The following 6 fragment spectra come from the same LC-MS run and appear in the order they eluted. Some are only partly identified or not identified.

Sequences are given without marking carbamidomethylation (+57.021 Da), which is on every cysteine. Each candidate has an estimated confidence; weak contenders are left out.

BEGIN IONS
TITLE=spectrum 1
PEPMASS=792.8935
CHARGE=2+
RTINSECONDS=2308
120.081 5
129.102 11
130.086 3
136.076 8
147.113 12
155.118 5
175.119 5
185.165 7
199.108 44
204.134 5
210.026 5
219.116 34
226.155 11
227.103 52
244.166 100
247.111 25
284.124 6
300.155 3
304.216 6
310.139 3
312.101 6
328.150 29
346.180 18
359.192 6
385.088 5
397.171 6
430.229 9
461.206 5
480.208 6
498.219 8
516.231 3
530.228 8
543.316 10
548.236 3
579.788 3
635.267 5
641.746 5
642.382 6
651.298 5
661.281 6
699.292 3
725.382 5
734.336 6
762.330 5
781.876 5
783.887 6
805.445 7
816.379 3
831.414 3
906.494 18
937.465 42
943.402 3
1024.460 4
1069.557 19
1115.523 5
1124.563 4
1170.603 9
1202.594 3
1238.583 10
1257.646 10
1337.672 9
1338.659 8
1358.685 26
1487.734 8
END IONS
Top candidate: PETSTYTYVIADPK - 99%
Error: +0.3 ppm; Bonds covered: 13 of 13; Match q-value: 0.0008; From protein: Slr1259 protein (slr1259, P73799); Location: 9-22
Assigned peaks: {"y1-H2O": 129.102, "y1-NH3": 130.086, "imm(Y)": 136.076, "y1": 147.113, "a2": 199.108, "y2-H2O": 226.155, "b2": 227.103, "y2": 244.166, "internal ADP": 284.124, "a3": 300.155, "b3-H2O": 310.139, "b3": 328.150, "y3": 359.192, "b4-H2O": 397.171, "y4": 430.229, "b5-H2O": 498.219, "b5": 516.231, "y5": 543.316, "y6": 642.382, "b6-H2O": 661.281, "b7-H2O": 762.330, "prec-H2O²⁺": 783.887, "y7": 805.445, "y8": 906.494, "b8": 943.402, "b9-H2O": 1024.460, "y9": 1069.557, "y10": 1170.603, "y11": 1257.646, "y12": 1358.685, "y13": 1487.734}

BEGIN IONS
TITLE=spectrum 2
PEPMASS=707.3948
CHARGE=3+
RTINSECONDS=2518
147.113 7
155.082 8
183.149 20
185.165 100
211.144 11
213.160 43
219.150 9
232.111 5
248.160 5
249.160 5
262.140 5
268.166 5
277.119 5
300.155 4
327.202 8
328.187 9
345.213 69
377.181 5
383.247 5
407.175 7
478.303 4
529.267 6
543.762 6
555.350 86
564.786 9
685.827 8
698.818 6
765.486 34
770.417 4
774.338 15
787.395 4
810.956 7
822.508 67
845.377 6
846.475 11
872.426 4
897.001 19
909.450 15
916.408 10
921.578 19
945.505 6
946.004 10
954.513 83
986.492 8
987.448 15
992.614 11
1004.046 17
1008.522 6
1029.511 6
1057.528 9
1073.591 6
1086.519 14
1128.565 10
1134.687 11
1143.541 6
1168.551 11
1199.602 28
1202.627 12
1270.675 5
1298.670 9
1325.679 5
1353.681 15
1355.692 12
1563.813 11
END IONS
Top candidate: IVDTANRTN[+0.9840]AAAVGPIPLPTK - 65%; IVDTAN[+0.9840]RTNAAAVGPIPLPTK - 30%
Positional isomers that this scan does not fully resolve.
From protein: Small ribosomal subunit protein uS10 (rpsJ, P74226); Location: 28-48
Assigned peaks (top candidate): {"y1": 147.113, "internal GP": 155.082, "internal PI-CO": 183.149, "a2": 185.165, "internal PI": 211.144, "b2": 213.160, "y2": 248.160, "internal GPI": 268.166, "y3-H2O": 327.202, "b3": 328.187, "y3": 345.213, "y7²⁺": 383.247, "b10²⁺": 529.267, "y5": 555.350, "b11²⁺": 564.786, "y7": 765.486, "b7": 770.417, "y16²⁺": 810.956, "y8": 822.508, "y17²⁺": 846.475, "y18²⁺": 897.001, "y9": 921.578, "y19-H2O²⁺": 945.505, "y19-NH3²⁺": 946.004, "y19²⁺": 954.513, "b9": 986.492, "y10": 992.614, "y20²⁺": 1004.046, "b10": 1057.528, "b11": 1128.565, "y12": 1134.687, "b12": 1199.602, "a13": 1270.675, "b13": 1298.670, "b14": 1355.692}

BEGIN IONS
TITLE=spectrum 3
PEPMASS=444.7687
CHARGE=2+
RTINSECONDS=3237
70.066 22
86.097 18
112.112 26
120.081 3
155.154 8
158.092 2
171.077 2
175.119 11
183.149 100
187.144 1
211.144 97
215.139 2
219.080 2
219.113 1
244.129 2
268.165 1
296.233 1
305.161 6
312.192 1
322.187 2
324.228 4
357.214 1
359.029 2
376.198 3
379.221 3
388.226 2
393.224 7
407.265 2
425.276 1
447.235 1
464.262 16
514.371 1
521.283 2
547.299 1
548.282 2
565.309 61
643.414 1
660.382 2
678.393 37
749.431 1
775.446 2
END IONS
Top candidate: [+26.0157]-LAITAAFR - 85%
Error: -0.0 ppm; Bonds covered: 7 of 7; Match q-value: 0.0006; From protein: Fructose-bisphosphate aldolase class 2 (fbaA, Q55664); Location: 282-289
Assigned peaks: {"imm(L/I)": 86.097, "a1": 112.112, "imm(F)": 120.081, "y1-NH3": 158.092, "y1": 175.119, "a2": 183.149, "internal IT-CO": 187.144, "b2": 211.144, "internal IT": 215.139, "internal AF": 219.113, "internal TAA": 244.129, "a3": 296.233, "y2-NH3": 305.161, "y2": 322.187, "b3": 324.228, "internal AITA": 357.214, "y3-NH3": 376.198, "y3": 393.224, "b4-H2O": 407.265, "b4": 425.276, "y4-NH3": 447.235, "y4": 464.262, "y5-H2O": 547.299, "y5-NH3": 548.282, "y5": 565.309, "y6-H2O": 660.382, "y6": 678.393, "y7": 749.431}

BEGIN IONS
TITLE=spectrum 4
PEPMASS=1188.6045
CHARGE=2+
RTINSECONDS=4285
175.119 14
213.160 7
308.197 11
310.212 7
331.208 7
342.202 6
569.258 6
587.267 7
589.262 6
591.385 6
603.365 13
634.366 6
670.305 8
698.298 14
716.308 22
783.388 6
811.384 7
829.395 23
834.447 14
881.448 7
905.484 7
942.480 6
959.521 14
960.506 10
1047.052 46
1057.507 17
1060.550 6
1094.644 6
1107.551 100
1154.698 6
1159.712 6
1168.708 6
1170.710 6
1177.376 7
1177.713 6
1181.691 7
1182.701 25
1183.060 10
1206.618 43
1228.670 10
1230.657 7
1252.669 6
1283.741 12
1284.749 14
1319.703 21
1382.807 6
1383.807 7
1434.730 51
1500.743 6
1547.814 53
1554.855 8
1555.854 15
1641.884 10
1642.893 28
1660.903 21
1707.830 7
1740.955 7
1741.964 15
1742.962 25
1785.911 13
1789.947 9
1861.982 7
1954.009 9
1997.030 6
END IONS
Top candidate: TGLS[+27.9949]EAEIIDIVPEYDAIMLR - 50%; T[+27.9949]GLSEAEIIDIVPEYDAIMLR - 30%
Positional isomers that this scan does not fully resolve.
Assigned peaks (top candidate): {"y1": 175.119, "internal IV": 213.160, "internal IVP": 310.212, "internal IID": 342.202, "b6-H2O": 569.258, "b6": 587.267, "y5": 603.365, "b7-H2O": 698.298, "b7": 716.308, "b8-H2O": 811.384, "b8": 829.395, "y7": 881.448, "b9": 942.480, "b10": 1057.507, "y9": 1107.551, "y10": 1206.618, "y11": 1319.703, "y12": 1434.730, "y13": 1547.814, "y14-H2O": 1642.893, "y14": 1660.903, "y15": 1789.947}

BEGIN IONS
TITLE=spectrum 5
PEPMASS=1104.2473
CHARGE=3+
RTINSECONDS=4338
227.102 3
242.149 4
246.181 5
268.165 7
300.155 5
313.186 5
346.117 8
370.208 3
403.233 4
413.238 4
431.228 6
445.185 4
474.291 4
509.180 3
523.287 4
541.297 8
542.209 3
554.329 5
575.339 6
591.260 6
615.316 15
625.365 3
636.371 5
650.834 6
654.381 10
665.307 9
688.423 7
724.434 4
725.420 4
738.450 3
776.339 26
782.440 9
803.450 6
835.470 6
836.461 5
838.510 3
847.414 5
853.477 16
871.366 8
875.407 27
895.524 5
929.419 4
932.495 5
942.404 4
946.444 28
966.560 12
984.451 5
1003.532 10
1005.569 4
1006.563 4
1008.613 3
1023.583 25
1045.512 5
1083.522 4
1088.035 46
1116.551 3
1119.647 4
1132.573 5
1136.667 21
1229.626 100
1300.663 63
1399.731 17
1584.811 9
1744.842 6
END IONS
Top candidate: EVALQLQALGIPGLYCGQVAPEGE[+14.0157]DLTDIVK - 50%; EVALQLQALGIPGLYCGQVAPE[+14.0157]GEDLTDIVK - 20%
Positional isomers that this scan does not fully resolve.
Assigned peaks (top candidate): {"internal PE": 227.102, "internal LQ": 242.149, "y2": 246.181, "internal GIP": 268.165, "b3": 300.155, "internal ALQ": 313.186, "internal CGQ": 346.117, "internal QLQ": 370.208, "b4": 413.238, "internal PGLY": 431.228, "internal CGQV": 445.185, "y4": 474.291, "internal YCGQ": 509.180, "b5-H2O": 523.287, "b5": 541.297, "internal PEGE[+14.0157]D": 542.209, "y5": 575.339, "internal PGLYC": 591.260, "y11²⁺": 615.316, "b6-H2O": 636.371, "y12²⁺": 650.834, "b6": 654.381, "y6": 688.423, "b7": 782.440, "y7": 803.450, "b8-H2O": 835.470, "b8": 853.477, "b9": 966.560, "y9": 1003.532, "b10-H2O": 1005.569, "b10-NH3": 1006.563, "b10": 1023.583, "y20²⁺": 1088.035, "b11-NH3": 1119.647, "y10": 1132.573, "b11": 1136.667, "y11": 1229.626, "y12": 1300.663, "y13": 1399.731, "y15": 1584.811, "y16": 1744.842}

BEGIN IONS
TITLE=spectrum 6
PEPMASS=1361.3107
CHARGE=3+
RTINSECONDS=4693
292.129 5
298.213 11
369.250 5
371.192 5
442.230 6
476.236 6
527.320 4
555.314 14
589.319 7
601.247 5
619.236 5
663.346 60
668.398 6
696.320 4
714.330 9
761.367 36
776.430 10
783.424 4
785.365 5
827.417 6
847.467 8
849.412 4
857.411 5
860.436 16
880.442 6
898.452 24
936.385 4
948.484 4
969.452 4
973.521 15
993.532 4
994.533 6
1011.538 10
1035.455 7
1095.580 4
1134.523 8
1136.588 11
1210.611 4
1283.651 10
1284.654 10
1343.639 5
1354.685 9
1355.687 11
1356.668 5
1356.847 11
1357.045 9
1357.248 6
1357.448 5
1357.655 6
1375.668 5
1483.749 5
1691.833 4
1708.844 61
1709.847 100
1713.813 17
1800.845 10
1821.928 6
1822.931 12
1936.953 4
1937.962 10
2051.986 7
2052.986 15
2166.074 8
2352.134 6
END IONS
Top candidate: YQIDCGAQVVQLFDSWAGQLSPQDYDTFALPYQQK via the M+2 peak - 90%
Bonds covered: 13 of 34; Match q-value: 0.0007; From protein: Uroporphyrinogen decarboxylase (hemE, P54224); Location: 196-230
Assigned peaks: {"b2": 292.129, "internal PQDYD": 619.236, "y5": 663.346, "y6": 776.430, "y7": 847.467, "y14²⁺": 857.411, "b8": 936.385, "y8": 994.533, "b9": 1035.455, "y9": 1095.580, "b10": 1134.523, "y10": 1210.611, "b12-H2O": 1357.655, "b12": 1375.668, "y30-H2O²⁺": 1691.833, "y14": 1713.813, "y15": 1800.845}

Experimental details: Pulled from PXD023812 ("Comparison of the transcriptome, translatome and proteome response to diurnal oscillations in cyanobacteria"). The sample was obtained from Synechocystis sp. PCC 6803 substr. GT-I. Digested with trypsin. The spectra come from Q Exactive HF, and fragmentation was by HCD.